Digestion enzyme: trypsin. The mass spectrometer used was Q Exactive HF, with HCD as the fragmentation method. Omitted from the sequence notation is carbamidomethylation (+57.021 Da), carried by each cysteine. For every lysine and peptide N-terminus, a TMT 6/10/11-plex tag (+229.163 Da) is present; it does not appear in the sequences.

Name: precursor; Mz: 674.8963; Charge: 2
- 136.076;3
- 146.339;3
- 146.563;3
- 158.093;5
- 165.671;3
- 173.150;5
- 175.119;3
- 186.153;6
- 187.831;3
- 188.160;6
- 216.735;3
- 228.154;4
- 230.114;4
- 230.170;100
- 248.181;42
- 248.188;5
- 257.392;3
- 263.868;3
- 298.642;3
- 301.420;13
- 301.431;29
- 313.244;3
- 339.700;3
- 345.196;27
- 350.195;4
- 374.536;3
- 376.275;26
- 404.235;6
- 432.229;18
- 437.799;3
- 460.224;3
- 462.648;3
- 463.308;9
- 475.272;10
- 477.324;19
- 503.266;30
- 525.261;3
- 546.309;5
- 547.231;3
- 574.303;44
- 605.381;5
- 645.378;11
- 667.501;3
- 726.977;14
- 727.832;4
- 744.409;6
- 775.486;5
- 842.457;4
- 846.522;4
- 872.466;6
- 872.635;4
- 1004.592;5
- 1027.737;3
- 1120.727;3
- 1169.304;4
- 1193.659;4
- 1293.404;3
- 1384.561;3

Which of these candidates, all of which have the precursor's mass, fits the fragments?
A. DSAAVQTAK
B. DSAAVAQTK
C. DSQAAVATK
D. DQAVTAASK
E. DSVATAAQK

B: DSAAVAQTK. The matched b and y ions number 8 for A, 12 for B, 6 for C, 6 for D and 4 for E.

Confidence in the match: secure
Annotated peaks: 376.275 [y1]; 477.324 [y2]; 605.381 [y3]; 775.486 [y5]; 846.522 [y6]; 1004.592 [y8]; 345.196 [b1]; 432.229 [b2]; 503.266 [b3]; 574.303 [b4]; 744.409 [b6]; 872.466 [b7]; 404.235 [a2]; 475.272 [a3]; 546.309 [a4]; 230.114 [int SAA]; 230.170 [intact tag]